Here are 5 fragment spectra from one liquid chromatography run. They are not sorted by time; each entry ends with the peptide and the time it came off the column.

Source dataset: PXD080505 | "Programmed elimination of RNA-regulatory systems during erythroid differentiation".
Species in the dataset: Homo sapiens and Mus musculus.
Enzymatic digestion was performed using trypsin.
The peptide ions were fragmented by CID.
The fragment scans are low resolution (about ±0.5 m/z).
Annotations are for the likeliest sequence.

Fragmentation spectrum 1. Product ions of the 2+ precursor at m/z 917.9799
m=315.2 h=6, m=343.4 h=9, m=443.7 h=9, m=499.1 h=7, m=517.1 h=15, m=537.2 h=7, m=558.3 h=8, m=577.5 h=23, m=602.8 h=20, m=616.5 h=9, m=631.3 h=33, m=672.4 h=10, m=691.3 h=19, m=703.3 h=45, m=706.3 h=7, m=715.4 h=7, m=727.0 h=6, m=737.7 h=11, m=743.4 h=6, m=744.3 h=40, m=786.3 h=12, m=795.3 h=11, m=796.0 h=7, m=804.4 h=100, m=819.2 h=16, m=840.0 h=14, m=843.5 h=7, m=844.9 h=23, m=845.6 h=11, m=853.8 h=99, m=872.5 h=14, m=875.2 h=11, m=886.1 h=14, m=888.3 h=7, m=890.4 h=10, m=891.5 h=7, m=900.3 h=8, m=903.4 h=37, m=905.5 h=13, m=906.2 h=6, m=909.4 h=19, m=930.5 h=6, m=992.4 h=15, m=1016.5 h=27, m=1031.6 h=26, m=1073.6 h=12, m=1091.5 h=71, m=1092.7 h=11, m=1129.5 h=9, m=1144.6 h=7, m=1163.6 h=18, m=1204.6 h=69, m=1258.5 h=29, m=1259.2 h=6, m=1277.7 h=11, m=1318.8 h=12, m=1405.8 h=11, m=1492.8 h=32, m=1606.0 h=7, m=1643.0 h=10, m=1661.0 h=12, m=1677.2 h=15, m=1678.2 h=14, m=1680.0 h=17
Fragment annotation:
y(5)	577.5
y(6) +E	706.3
y(7) +L	819.2
y(10) +AC(cam)I	1163.6
y(11) +N	1277.7
y(12) +Q	1405.8
y(12)^2	703.3
y(13) +S	1492.8
b(1) +(tmt)-L	343.4
b(3) +SQ	558.3
b(4) +N	672.4
b(5) +A	743.4
b(6) +C(cam)	903.4
b(7) +I	1016.5
b(8) +L	1129.5
b(9) +E	1258.5
b(13)	1661.0
a(1)	315.2
a(5)	715.4
Match: (tmt)-LSQNAC(cam)ILESVSER
Assignment confidence: very strong
Eluted at 51.6 min

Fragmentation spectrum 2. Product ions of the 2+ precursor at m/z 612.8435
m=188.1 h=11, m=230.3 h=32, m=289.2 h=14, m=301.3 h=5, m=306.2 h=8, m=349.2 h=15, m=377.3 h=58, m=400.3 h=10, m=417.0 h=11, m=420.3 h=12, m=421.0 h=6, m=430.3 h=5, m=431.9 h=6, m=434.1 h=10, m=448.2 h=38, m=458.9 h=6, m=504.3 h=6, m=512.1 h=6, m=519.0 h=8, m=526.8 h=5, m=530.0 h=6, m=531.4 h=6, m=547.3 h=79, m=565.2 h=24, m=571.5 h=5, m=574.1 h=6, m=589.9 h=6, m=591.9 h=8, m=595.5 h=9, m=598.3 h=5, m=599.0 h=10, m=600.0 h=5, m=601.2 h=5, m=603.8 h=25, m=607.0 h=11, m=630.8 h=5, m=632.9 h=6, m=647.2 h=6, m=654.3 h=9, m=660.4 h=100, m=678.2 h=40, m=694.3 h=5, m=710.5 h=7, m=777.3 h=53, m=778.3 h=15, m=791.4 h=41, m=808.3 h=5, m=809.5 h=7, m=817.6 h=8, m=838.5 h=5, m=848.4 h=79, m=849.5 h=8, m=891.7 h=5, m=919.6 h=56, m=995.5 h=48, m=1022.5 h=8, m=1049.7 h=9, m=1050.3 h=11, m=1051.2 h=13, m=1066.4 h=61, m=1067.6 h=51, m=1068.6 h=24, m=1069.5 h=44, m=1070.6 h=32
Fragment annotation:
y(2) +MR	306.2
y(3) +Q	434.1
y(4) +M	565.2
y(5) +L	678.2
y(6) +V	777.3
y(7) +A	848.4
b(1) +(tmt)-F	377.3
b(2) +A	448.2
b(3) +V	547.3
b(4) +L	660.4
b(5) +M	791.4
b(6) +Q	919.6
b(2)-H2O	430.3
a(1)	349.2
a(2)	420.3
a(7)	1022.5
precursor-H2O^2	603.8
y(6) M+1	778.3
y(7) M+1	849.5
Match: (tmt)-FAVLMQMR
Assignment confidence: very strong
Eluted at 68.5 min

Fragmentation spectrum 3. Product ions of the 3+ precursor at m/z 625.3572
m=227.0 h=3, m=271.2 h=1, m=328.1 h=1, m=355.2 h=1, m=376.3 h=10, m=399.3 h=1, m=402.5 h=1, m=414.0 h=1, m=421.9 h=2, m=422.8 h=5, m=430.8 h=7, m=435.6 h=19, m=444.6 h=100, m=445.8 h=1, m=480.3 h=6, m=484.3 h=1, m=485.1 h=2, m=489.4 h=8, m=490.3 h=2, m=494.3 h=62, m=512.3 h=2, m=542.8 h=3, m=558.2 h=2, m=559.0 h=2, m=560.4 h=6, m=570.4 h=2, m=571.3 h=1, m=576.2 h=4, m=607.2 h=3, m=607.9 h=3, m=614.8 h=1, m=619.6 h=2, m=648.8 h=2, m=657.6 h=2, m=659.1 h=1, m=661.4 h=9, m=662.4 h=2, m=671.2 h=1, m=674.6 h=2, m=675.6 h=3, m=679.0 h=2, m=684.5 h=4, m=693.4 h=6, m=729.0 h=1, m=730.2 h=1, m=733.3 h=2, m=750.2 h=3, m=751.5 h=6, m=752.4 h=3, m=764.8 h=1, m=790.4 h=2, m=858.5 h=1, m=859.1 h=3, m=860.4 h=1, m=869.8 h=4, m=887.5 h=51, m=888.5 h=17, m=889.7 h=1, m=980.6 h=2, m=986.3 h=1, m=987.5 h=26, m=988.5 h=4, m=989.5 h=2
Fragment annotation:
y(1) +K(tmt)	376.3
y(2) +I	489.4
y(3) +A	560.4
y(4) +T	661.4
y(6) +PE	887.5
b(4)	751.5
b(6) +HV	987.5
b(7)^2 +P	542.8
b(10)^2 +ETA	693.4
b(11)^2 +I	750.2
b(9)-H2O^2	648.8
b(10)-H2O^2	684.5
y(6)^2 or b(5)^2	444.6
b(6)^2 or y(7)^2	494.3
y(2) M+1	490.3
y(4) M+1	662.4
b(4) M+1	752.4
b(6) M+1	988.5
Match: (tmt)-WSFTHVPETAIK(tmt)
Assignment confidence: very strong
Eluted at 59.1 min

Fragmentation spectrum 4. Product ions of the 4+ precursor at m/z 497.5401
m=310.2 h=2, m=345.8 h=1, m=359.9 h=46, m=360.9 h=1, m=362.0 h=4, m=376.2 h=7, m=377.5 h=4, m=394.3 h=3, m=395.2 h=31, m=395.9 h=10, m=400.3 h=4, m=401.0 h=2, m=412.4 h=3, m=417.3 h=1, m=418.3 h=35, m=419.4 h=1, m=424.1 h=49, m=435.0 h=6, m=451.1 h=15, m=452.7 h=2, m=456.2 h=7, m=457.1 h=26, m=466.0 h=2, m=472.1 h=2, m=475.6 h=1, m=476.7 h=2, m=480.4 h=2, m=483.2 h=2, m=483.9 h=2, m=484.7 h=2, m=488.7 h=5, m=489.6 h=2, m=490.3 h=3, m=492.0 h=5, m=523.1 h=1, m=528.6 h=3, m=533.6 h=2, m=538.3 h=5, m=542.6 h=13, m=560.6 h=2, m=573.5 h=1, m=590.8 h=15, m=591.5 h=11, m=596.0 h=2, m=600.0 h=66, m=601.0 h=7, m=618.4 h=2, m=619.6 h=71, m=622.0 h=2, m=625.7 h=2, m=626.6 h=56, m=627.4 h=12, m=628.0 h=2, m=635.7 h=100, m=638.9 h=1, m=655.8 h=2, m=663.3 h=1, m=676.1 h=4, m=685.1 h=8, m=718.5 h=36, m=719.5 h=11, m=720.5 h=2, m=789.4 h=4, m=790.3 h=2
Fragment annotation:
y(1) +K(tmt)	376.2
y(6)^2	492.0
y(7)^2 +T	542.6
y(8)^2 +D	600.0
y(9)^2 +A	635.7
y(9)^3	424.1
y(10)^2 +V	685.1
y(10)^3	457.1
b(2) +(tmt)-LL	456.2
b(3) +Y	619.6
b(4) +V	718.5
b(5) +A	789.4
y(8)-H2O^2	590.8
y(10)-H2O^3	451.1
a(3) or y(8)-NH3^2	591.5
b(4) M+1	719.5
b(5) M+1	790.3
Match: (tmt)-LLYVADTNNHQIK(tmt)
Assignment confidence: very strong
Eluted at 49.4 min

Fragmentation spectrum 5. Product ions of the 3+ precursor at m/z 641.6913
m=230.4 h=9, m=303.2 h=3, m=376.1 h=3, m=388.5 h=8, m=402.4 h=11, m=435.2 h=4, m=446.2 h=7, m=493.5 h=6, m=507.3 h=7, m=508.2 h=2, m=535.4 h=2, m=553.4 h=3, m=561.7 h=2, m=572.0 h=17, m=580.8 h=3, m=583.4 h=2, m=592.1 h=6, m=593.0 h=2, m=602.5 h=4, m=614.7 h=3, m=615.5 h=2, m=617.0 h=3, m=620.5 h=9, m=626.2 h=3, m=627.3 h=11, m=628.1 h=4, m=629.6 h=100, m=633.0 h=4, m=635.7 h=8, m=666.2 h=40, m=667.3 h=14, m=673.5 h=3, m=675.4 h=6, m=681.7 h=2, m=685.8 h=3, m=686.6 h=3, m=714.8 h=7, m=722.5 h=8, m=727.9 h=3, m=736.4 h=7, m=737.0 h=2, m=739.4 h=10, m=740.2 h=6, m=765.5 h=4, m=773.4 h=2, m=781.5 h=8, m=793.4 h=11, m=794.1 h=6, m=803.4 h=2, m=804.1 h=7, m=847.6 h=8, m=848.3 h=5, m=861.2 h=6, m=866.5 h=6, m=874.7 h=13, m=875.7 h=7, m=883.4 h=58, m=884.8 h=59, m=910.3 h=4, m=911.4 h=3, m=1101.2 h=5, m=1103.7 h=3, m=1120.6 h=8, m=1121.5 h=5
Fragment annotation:
y(5)	553.4
y(6) +L	666.2
y(7) +D	781.5
y(10) +PLE	1120.6
y(11)^2 +K(tmt)	739.4
y(12)^2 +E	804.1
b(2) +(tmt)-SE	446.2
b(3)^2 +K(tmt)	402.4
b(6)^2 +PLE	572.0
b(7)^2 +D	629.6
b(11)^2	793.4
y(5)-H2O	535.4
b(4)-NH3	883.4
b(7)-H2O^2	620.5
y(6) M+1	667.3
y(10) M+1	1121.5
Match: (tmt)-SEK(tmt)PLEDLTGGYR
Assignment confidence: very strong
Eluted at 42.3 min